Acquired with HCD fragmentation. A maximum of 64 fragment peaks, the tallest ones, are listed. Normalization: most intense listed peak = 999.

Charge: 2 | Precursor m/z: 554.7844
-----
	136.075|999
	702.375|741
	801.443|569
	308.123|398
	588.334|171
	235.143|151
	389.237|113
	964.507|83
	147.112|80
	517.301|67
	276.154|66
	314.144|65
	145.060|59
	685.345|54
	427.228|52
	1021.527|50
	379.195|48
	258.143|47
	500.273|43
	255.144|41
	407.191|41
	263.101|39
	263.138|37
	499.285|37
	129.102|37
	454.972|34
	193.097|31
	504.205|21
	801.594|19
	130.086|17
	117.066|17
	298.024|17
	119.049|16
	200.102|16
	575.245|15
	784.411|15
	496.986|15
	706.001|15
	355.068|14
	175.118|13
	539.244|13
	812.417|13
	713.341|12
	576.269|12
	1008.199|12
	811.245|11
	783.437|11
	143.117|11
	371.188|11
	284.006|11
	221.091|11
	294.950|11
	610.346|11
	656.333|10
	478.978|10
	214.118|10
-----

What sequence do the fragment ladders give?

Precursor (2+) at m/z 554.7844: neutral mass 1107.554 Da.

Reading from the C-terminal end, the y series starts at water plus a proton (19.018):
y1 147.112: +128.094 = K
y2 276.154: +129.042 = E
y3 389.237: +113.083 = L/I
y4 517.301: +128.064 = Q
y5 588.334: +71.033 = A
y6 702.375: +114.041 = N
y7 801.443: +99.068 = V
y8 964.507: +163.064 = Y
y9 1021.527: +57.020 = G
Delta (MH+ - last y): 87.03 = S

b fragments, read from the N-terminus, starting with one proton (1.007):
b2 145.060: +144.053 = a mass that would fit G + S
b3 308.123: +163.063 = Y
b4 407.191: +99.068 = V

SGYVNAQLEK, calculated mass 1107.556 Da, is the peptide that was matched. Telling L from I takes more than these masses.

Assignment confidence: firm, 99%
Assignments:
a2: 117.07
y1-H2O: 129.10
y1-NH3: 130.09
imm Y: 136.08
b2: 145.06
y1: 147.11
internal-GY-CO: 193.10
internal-AQ: 200.10
internal-VN: 214.12
internal-GY: 221.09
internal-YV-CO: 235.14
y2-H2O: 258.14
internal-YV: 263.14
y2: 276.15
b3: 308.12
internal-NAQ: 314.14
a4: 379.20
y3: 389.24
b4: 407.19
internal-NAQL: 427.23
y4-H2O: 499.29
y4-NH3: 500.27
b5-NH3: 504.21
y4: 517.30
b6-NH3: 575.25
y5: 588.33
y6-NH3: 685.35
y6: 702.38
y7-H2O: 783.44
y7-NH3: 784.41
y7: 801.44
y8: 964.51
y9: 1021.53